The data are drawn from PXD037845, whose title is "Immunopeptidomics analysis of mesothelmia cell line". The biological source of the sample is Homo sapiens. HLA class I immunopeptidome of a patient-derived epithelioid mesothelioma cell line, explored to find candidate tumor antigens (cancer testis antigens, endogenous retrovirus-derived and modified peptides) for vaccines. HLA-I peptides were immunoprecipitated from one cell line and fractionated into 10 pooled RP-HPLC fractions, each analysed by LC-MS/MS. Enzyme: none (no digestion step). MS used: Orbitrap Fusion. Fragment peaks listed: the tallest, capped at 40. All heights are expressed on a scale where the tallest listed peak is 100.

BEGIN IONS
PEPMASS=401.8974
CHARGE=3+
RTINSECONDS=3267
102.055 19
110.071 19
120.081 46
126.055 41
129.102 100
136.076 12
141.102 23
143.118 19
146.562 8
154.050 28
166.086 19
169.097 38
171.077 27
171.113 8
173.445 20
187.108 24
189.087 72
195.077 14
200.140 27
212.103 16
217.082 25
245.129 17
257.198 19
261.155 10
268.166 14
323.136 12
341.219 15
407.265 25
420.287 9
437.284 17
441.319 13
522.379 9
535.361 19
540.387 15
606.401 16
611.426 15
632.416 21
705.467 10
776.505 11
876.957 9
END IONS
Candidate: SENPAVAKKLF, 0.99
Precursor mass error: +3.7 ppm | Cleavages seen: 8 of 10 | From protein: G-protein coupled receptor-associated sorting protein 2 (GPRASP2, Q96D09) | Protein positions: 746-756 | Taxon: Homo sapiens | Precursor neutral mass: 1202.670 Da | Order not fixed by the main ion series: S1-E2, K9-L10
Peak labels: 166.086 y1, 407.265 y3, 535.361 y4, 606.401 y5, 705.467 y6, 776.505 y7, 437.284 y8++, 217.082 b2, 189.087 a2, 268.166 int. PAV, 441.319 int. AKKL, 102.055 imm(E), 120.081 imm(F)